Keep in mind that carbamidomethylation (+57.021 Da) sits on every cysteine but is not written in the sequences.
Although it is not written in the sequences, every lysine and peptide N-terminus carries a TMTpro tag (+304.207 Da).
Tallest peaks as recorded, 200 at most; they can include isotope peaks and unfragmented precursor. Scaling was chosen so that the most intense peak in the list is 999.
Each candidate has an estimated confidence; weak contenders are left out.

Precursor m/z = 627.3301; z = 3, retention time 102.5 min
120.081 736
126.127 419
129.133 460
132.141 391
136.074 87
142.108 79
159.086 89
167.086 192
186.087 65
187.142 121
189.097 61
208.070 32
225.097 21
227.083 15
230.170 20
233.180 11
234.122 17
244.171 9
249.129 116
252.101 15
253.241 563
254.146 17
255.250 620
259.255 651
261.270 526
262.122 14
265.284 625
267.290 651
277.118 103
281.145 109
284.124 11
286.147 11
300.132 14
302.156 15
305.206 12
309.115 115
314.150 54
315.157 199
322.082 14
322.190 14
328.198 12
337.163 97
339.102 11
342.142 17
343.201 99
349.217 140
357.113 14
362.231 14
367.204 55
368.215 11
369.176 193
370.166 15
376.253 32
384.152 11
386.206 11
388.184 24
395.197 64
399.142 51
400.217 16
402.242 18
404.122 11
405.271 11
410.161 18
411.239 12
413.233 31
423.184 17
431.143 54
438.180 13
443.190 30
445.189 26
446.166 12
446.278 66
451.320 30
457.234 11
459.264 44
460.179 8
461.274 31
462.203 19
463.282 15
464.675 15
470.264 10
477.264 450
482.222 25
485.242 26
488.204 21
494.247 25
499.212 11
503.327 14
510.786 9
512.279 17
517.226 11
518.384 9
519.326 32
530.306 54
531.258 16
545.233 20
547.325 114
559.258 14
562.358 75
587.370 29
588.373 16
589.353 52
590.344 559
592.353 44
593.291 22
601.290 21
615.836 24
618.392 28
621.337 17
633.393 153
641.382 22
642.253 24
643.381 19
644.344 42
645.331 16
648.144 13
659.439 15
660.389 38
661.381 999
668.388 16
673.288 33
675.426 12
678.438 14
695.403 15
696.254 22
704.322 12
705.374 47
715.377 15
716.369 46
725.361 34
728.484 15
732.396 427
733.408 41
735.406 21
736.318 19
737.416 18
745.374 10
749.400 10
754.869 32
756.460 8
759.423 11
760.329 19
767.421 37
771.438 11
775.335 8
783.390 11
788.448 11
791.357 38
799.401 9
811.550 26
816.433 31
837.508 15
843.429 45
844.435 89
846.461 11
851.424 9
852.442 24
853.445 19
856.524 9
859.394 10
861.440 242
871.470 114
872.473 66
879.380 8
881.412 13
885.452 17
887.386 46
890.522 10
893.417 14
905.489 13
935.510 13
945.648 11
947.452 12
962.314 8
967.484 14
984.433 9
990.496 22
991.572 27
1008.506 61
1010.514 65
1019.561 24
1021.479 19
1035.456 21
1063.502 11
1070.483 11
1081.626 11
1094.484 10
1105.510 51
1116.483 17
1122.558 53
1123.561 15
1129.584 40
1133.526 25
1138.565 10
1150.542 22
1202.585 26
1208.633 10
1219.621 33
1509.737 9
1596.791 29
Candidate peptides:
1) GDLAPNFEANTTIGR	very high
Theoretical neutral mass: 1878.9760 Da
Mass error: -4.0 ppm
Intensity explained: 38%
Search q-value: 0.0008
Organism: Cricetulus griseus
Observed mass: 1878.968 Da
Peptide ends: one end was not made by the enzyme
Order not shown by the fragments: T12-R15
Assignments: 661.381 b4, 120.081 Imm-F, 590.344 b3, 129.133 reporter ion, 477.264 b2, 732.396 y7, 126.127 reporter ion, 132.141 reporter ion, 861.440 y8, 547.325 y5, 562.358 a3, 446.278 y4, 1008.506 y9, 1122.558 y10, 1105.510 y10-NH3, 843.429 y8-H2O, 644.344 y6-NH3, 1219.621 b9, 673.288 int. PNFEAN, 1202.585 b9-NH3, 1019.561 b7, 388.184 int. ANTT, 990.496 y9-H2O, 601.290 y11-H2O(2+), 643.381 b4-H2O, 621.337 precursor-H2O(3+), 1123.561 y10+i, 715.377 y7-NH3, 362.231 b1, 328.198 y3-NH3

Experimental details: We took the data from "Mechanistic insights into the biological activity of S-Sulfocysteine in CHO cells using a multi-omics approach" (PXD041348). Source organism: Cricetulus griseus. Experimental condition: run type: fraction series; strain: CHO-K1 GS; material: cells; extract: tryptic peptides, high pH reversed-phase fraction; fraction: fraction 2. Proteolytic enzyme: trypsin. Instrument for these spectra: timsTOF Pro.